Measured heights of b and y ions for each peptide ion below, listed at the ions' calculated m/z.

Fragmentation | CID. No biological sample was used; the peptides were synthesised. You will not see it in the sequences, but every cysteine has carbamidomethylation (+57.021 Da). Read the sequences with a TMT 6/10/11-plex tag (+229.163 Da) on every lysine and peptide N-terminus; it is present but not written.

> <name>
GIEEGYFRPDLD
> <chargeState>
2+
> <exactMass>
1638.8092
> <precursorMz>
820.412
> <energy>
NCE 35
      m/e  Relative assignment
 287.1917      0.03        b1
 400.2757      0.04        b2
 459.2086      0.03        y4
 529.3184      0.08        b3
 591.3113      0.21      b8++
 615.3097      0.05        y5
 620.7776      0.03     y10++
 639.8376      0.01      b9++
 658.3609      0.11        b4
 697.3511      1.00     b10++
 715.3824      0.06        b5
 753.8931      0.42     b11++
 762.3781      0.47        y6
 878.4457      0.09        b6
 925.4414      0.02        y7
 982.4629      0.11        y8
1025.5142      0.06        b7
1111.5055      0.06        y9
1181.6152      0.02        b8
1240.5481      0.04       y10
1353.6321      0.01       y11
$$$$

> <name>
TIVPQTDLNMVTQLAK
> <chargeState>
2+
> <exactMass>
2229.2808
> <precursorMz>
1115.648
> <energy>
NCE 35
      m/e  Relative assignment
 331.2179      0.06        b1
 376.2757      0.07        y1
 444.3019      0.32        b2
 447.3128      0.08        y2
 543.3704      0.61        b3
 560.3969      0.07        y3
 688.4555      0.06        y4
 768.4817      0.05        b5
 789.5032      0.19        y5
 844.4661      0.06     y13++
 869.5294      0.03        b6
 888.5716      0.09        y6
 984.5563      0.20        b7
1019.6121      0.08        y7
1097.6404      0.02        b8
1133.6550      0.09        y8
1211.6833      0.06        b9
1246.7390      0.27        y9
1342.7238      0.07       b10
1361.7660      0.08       y10
1441.7922      0.09       b11
1462.8137      0.09       y11
1542.8398      0.03       b12
1590.8723      0.02       y12
1670.8984      0.09       b13
1687.9250      1.00       y13
1783.9825      0.04       b14
1786.9934      0.10       y14
1855.0197      0.05       b15
1900.0775      0.04       y15
$$$$

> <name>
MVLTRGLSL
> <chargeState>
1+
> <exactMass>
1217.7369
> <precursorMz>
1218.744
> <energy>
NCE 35
      m/e  Relative assignment
 361.2107      0.16        b1
 460.2791      0.57        b2
 545.3406      0.13        y5
 573.3632      0.63        b3
 646.3882      0.15        y6
 674.4108      0.39        b4
 759.4723      0.11        y7
 830.5120      0.97        b5
 858.5407      0.09        y8
 887.5334      0.17        b6
1000.6175      0.29        b7
1087.6495      1.00        b8
$$$$